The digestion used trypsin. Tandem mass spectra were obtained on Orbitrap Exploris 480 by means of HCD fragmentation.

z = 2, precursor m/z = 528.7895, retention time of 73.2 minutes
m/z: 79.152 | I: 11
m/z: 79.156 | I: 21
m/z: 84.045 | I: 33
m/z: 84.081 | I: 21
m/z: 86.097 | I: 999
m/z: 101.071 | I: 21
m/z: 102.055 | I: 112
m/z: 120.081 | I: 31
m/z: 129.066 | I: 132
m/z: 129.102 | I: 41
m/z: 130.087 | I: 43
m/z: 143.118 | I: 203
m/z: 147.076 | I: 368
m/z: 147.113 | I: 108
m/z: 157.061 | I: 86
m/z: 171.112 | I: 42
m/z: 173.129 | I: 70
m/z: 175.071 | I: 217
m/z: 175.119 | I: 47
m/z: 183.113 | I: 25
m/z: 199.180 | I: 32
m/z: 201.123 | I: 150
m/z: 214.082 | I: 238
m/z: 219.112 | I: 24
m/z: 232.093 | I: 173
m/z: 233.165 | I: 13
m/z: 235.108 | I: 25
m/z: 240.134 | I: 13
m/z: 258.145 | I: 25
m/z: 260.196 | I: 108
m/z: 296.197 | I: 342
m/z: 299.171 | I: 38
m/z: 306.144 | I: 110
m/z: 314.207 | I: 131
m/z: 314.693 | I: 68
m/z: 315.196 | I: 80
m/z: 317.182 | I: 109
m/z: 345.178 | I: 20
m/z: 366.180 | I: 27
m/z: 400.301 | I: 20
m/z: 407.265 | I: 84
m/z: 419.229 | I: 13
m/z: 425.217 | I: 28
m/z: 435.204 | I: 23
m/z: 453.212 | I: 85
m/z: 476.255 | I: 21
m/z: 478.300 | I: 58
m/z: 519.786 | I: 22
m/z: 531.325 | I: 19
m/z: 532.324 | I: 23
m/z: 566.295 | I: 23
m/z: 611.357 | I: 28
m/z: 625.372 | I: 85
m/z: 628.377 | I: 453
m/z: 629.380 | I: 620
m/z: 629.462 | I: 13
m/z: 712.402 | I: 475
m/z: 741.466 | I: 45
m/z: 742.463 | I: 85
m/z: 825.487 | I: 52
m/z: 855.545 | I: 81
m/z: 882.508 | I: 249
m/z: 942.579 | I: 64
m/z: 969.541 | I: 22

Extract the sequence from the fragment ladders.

With m/z 528.7895 and charge 2+, the precursor has a neutral mass of 1055.564 Da.

Series: y; read from: C-terminus; start: water plus a proton (19.018):
y1 147.113: +128.095 = K
y2 260.196: +113.083 = L/I
y3 407.265: +147.069 = F
y4 478.300: +71.035 = A
y5 625.372: +147.072 = F
y6 712.402: +87.030 = S
y7 825.487: +113.085 = L/I
y8 882.508: +57.021 = G
y9 969.541: +87.033 = S
Taking the last y ion from MH+ leaves 87.03 = S

b ions, from the N-terminus, starting at a proton (1.007):
b2 175.071: +174.064 = possibly A + C, or S + S
b3 232.093: +57.022 = G
b4 345.178: +113.085 = L/I

The match is SSGISFAFIK (calculated mass 1055.565 Da). The mass differences alone cannot distinguish L from I.

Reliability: high
Peak labels:
m/z 86.097: imm L/I
m/z 712.402: y6
m/z 147.076: a2
m/z 882.508: y8
m/z 214.082: b3-H2O
m/z 175.071: b2
m/z 143.118: GI-CO internal
m/z 232.093: b3
m/z 306.144: SFA internal
m/z 317.182: a4
m/z 147.113: y1
m/z 260.196: y2
m/z 157.061: b2-H2O
m/z 453.212: SFAF internal
m/z 625.372: y5
m/z 407.265: y3
m/z 478.300: y4
m/z 825.487: y7
m/z 130.087: y1-NH3
m/z 171.112: GI internal
m/z 129.102: y1-H2O
m/z 120.081: imm F
m/z 366.180: FAF internal
m/z 235.108: SF internal
m/z 258.145: SGI internal
m/z 219.112: FA internal
m/z 969.541: y9
m/z 519.786: precursor-H2O²⁺
m/z 84.081: imm K-NH3
m/z 345.178: b4
m/z 419.229: ISFA internal
m/z 240.134: SGI-H2O internal
Probably co-isolated: LSLLPSGIVR, 2+, precursor 527.83. Ions: y1 175.119, b2 201.123, b3 314.207, y5 531.325, y6 628.377, y7 741.466